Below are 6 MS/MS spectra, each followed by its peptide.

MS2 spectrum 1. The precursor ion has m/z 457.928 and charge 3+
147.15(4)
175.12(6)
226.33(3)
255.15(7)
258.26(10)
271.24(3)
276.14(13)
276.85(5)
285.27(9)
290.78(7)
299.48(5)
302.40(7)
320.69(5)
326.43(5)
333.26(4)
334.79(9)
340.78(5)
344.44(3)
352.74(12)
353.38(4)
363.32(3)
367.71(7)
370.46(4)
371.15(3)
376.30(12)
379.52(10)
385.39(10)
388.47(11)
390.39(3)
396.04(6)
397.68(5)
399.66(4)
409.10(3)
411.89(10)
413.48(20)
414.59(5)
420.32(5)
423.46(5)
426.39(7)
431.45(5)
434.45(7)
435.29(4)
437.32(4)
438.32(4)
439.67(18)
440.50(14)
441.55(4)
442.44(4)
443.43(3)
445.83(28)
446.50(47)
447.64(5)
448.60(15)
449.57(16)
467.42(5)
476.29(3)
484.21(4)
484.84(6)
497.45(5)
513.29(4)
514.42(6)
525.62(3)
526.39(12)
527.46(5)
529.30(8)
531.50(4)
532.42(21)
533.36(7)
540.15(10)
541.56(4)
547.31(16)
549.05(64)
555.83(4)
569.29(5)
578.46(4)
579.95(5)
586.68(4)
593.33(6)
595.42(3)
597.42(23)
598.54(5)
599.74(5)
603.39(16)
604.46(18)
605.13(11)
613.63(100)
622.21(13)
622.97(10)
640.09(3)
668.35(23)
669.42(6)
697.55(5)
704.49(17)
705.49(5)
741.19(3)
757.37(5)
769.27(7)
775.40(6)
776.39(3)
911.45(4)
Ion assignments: 147.15 y1 +K, 333.26 y3 +AD, 532.42 y5 +AK, 603.39 y6 +A, 704.49 y7 +T, 352.74 y7 2+, 775.40 y8 +A, 388.47 y8 2+, 526.39 b5, 597.42 b6 +A, 668.35 b7 +A, 334.79 b7 2+, 385.39 b8 2+ +T, 613.63 b13 2+, 379.52 y8-H2O 2+, 437.32 b4-H2O, 438.32 b4-NH3, 376.30 b8-H2O 2+, 411.89 b9-H2O 2+, 604.46 b13-H2O 2+, 527.46 b5 13C, 533.36 y5 13C, 598.54 b6 13C, 669.42 b7 13C, 705.49 y7 13C, 776.39 y8 13C
Peptide matches: {"LRGQAAATAAKADK": "high, 99%"}
Modified residues: none
Calculated monoisotopic mass: 1370.7630 Da
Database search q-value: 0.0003
Taxon: Oryza sativa
Observed mass: 1370.762 Da

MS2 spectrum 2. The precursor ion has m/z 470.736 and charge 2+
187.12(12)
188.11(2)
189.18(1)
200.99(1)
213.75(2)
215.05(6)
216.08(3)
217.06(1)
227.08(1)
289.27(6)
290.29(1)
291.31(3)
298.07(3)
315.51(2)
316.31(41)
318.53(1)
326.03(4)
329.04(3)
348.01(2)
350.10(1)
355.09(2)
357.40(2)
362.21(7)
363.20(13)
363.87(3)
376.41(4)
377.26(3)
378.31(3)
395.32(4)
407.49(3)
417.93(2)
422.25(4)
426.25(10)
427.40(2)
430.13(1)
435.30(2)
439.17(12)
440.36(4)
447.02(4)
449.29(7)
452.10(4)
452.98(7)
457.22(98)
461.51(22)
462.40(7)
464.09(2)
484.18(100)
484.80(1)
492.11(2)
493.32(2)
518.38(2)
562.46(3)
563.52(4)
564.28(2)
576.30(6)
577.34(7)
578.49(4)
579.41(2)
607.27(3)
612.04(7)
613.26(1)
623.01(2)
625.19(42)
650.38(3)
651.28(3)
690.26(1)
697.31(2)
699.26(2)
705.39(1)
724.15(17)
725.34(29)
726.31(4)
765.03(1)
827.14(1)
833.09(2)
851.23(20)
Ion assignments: 316.31 y3 +PEA, 484.18 y5 +PA, 329.04 b4, 457.22 b5 +Q, 625.19 b7 +PA, 851.23 b9 +PE, 298.07 y3-H2O, 439.17 b5-H2O, 607.27 b7-H2O, 461.51 precursor-H2O 2+, 440.36 b5-H2O 13C
Peptide matches: {"AGLSQPAPEA": "high, 99%"}
Modified residues: none
Calculated monoisotopic mass: 939.4662 Da
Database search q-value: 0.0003
Observed mass: 939.457 Da

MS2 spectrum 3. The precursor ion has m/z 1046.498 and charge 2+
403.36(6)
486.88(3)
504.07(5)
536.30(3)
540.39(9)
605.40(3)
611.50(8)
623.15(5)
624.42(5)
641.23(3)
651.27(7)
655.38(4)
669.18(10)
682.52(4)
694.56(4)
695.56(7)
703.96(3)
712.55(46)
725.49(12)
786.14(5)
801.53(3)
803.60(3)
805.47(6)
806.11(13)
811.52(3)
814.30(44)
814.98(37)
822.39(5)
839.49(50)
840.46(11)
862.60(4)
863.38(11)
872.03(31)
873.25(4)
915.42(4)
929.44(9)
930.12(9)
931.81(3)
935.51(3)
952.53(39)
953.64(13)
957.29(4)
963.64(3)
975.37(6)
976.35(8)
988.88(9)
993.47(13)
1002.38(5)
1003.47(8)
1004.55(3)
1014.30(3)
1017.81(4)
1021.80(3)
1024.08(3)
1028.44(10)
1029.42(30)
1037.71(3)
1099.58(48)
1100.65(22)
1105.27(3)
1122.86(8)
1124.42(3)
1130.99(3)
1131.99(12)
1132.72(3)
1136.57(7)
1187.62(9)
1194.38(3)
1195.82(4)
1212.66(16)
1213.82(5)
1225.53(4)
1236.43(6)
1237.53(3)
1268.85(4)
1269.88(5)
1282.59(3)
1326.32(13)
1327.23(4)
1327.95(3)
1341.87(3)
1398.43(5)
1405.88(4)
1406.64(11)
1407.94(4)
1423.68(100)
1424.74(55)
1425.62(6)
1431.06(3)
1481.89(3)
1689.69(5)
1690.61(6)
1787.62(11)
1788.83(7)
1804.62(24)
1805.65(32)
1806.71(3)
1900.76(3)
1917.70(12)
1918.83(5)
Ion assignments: 403.36 y3 +DIR, 540.39 y4 +H, 611.50 y5 +A, 725.49 y6 +N, 839.49 y7 +N, 952.53 y8 +I, 1099.58 y9 +F, 1212.66 y10 +L, 1423.68 y12 +PN, 712.55 y12 2+, 814.30 y14 2+ +GF, 872.03 y15 2+ +D, 929.44 y16 2+ +D, 669.18 b6, 993.47 b9 +PNL, 1689.69 b15, 1804.62 b16 +D, 1917.70 b17 +I, 822.39 y7-NH3, 935.51 y8-NH3, 1405.88 y12-H2O, 1406.64 y12-NH3, 504.07 b5-H2O, 651.27 b6-H2O, 863.38 b8-NH3, 975.37 b9-H2O, 976.35 b9-NH3, 1236.43 b11-NH3, 1787.62 b16-NH3, 1900.76 b17-NH3, 641.23 a6, 840.46 y7 13C, 953.64 y8 13C, 1100.65 y9 13C, 1213.82 y10 13C, 1237.53 b11-NH3 13C, 1424.74 y12 13C, 1690.61 b15 13C, 1805.65 b16 13C, 1918.83 b17 13C
Peptide matches: {"SFDDGFPNLFINNAHDIR": "high, 99%"}
Modified residues: none
Calculated monoisotopic mass: 2090.9810 Da
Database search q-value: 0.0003
Taxon: Oryza sativa
Observed mass: 2090.981 Da

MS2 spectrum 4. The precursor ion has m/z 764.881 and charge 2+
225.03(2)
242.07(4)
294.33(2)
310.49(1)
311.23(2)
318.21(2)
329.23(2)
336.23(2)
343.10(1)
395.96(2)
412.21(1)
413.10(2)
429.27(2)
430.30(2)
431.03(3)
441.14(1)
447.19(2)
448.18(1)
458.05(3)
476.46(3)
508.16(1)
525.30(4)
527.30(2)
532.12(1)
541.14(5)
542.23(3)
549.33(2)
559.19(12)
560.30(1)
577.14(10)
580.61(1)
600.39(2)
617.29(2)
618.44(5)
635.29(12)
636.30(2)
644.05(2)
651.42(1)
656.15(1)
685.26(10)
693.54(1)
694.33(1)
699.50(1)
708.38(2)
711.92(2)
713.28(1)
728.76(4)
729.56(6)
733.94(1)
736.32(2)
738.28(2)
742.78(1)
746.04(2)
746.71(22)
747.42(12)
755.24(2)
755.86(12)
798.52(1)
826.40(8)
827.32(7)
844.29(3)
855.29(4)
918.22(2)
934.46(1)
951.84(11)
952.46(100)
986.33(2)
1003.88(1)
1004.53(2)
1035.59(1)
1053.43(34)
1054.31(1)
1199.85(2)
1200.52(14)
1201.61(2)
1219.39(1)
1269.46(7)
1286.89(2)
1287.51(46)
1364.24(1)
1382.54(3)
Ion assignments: 525.30 y4, 685.26 y5 +C[+57.0215], 855.29 y7 +GL, 952.46 y8 +P, 1053.43 y9 +T, 1200.52 y10 +F, 1287.51 y11 +S, 708.38 y12 2+ +Q, 242.07 b2 +LQ, 329.23 b3 +S, 577.14 b5 +FT, 844.29 b8 +PGL, 1004.53 b9 +C[+57.0215], 1382.54 b12 +SQY, 1269.46 y11-H2O, 635.29 y11-H2O 2+, 458.05 b4-H2O, 559.19 b5-H2O, 826.40 b8-H2O, 986.33 b9-H2O, 549.33 a5, 755.86 precursor-H2O 2+, 1054.31 y9 13C, 1201.61 y10 13C
Peptide matches: {"LQSFTPGLC[+57.0215]SQYK": "high, 99%"}
Modified residues: carbamidomethylation on C9
Calculated monoisotopic mass: 1527.7392 Da
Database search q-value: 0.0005
Taxon: Oryza sativa
Observed mass: 1527.747 Da

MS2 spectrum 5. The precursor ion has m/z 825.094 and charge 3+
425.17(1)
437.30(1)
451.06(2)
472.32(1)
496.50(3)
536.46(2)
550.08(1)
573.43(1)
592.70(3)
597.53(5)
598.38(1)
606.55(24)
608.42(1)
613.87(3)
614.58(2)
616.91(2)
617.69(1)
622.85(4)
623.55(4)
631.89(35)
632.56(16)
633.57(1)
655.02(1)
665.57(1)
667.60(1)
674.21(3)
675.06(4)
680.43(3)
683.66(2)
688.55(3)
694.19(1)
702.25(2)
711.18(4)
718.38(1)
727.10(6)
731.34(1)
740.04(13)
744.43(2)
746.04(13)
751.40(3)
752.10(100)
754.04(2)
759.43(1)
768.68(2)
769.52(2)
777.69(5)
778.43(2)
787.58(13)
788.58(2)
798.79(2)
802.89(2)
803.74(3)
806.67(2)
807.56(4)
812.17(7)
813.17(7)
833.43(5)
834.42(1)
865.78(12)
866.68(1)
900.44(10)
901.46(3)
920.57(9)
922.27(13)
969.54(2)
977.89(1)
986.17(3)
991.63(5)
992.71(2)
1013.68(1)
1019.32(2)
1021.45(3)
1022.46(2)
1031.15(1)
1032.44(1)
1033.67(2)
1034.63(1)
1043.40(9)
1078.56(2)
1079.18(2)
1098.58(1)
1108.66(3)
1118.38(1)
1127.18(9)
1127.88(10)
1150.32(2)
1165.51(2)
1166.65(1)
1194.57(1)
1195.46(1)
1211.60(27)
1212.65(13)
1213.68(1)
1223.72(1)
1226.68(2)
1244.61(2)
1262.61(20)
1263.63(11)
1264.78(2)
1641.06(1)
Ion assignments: 833.43 y7, 920.57 y8 +S, 1021.45 y9 +T, 1108.66 y10 +S, 1165.51 y11 +G, 1262.61 y12 +P, 631.89 y12 2+, 688.55 y13 2+ +I, 787.58 y15 2+ +PT, 865.78 y16 2+ +R, 922.27 y17 2+ +L, 986.17 y18 2+ +Q, 1043.40 y19 2+ +N, 1078.56 y20 2+ +A, 1127.18 y21 2+ +P, 752.10 y21 3+, 744.43 b7, 900.44 b8 +R, 1211.60 b11 +PTI, 606.55 b11 2+, 727.10 b14 2+ +PGS, 1150.32 b22 2+, 622.85 y12-H2O 2+, 778.43 y15-H2O 2+, 746.04 y21-H2O 3+ or y21-NH3 3+, 834.42 y7 13C, 901.46 b8 13C, 1022.46 y9 13C, 1166.65 y11 13C, 1212.65 b11 13C, 1263.63 y12 13C
Peptide matches: {"GYPANQLRPTIPGSTSPLSVMMR": "high, 99%"}
Modified residues: none
Calculated monoisotopic mass: 2472.2617 Da
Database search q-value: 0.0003
Taxon: Oryza sativa
Observed mass: 2472.260 Da

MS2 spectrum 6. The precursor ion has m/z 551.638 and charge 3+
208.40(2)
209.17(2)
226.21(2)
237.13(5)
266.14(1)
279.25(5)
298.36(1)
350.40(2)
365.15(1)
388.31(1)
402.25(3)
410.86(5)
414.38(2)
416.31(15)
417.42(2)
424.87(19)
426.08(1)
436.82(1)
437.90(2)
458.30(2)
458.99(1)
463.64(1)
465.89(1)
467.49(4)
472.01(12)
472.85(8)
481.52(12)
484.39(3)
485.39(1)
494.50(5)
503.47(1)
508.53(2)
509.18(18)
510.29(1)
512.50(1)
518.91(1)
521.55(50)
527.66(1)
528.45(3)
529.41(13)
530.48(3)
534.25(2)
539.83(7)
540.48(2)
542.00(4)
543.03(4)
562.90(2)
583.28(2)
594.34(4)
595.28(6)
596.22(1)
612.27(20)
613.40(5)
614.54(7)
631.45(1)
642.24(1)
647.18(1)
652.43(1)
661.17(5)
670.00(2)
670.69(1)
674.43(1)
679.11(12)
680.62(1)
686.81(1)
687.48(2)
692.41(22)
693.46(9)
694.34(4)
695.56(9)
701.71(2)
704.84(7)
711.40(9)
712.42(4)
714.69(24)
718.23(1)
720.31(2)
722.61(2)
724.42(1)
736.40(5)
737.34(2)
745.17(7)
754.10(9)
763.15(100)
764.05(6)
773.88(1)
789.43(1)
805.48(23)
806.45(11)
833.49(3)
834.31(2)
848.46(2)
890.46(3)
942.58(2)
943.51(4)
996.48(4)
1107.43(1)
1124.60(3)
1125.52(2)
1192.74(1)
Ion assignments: 529.41 y5, 692.41 y6 +Y, 805.48 y7 +L, 942.58 y8 +H, 472.01 y8 2+, 521.55 y9 2+ +V, 614.54 y11 2+ +GE, 679.11 y12 2+ +E, 714.69 y13 2+ +A, 763.15 y14 2+ +P, 509.18 y14 3+, 612.27 b6, 711.40 b7 +V, 848.46 b8 +H, 424.87 b8 2+, 481.52 b9 2+ +L, 1124.60 b10 +Y, 562.90 b10 2+, 279.25 b3-H2O, 594.34 b6-H2O, 595.28 b6-NH3, 943.51 b9-H2O, 695.56 b13-H2O 2+, 754.10 b14 2+ or y14-H2O 2+, 530.48 y5 13C, 596.22 b6-NH3 13C, 613.40 b6 13C, 693.46 y6 13C, 712.42 b7 13C, 806.45 y7 13C, 1125.52 b10 13C
Peptide matches: {"KPAEGEVHLYPVSVK": "high, 99%"}
Modified residues: none
Calculated monoisotopic mass: 1651.8934 Da
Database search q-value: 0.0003
Observed mass: 1651.892 Da

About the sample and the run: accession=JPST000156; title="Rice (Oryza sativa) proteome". Sample source (organism): Oryza sativa. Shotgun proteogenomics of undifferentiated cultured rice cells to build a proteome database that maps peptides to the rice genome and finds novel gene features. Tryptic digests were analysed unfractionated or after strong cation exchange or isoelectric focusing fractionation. The protein sample was treated with trypsin for digestion. MS used: LTQ Orbitrap. The fragment scans are low resolution (about ±0.5 m/z).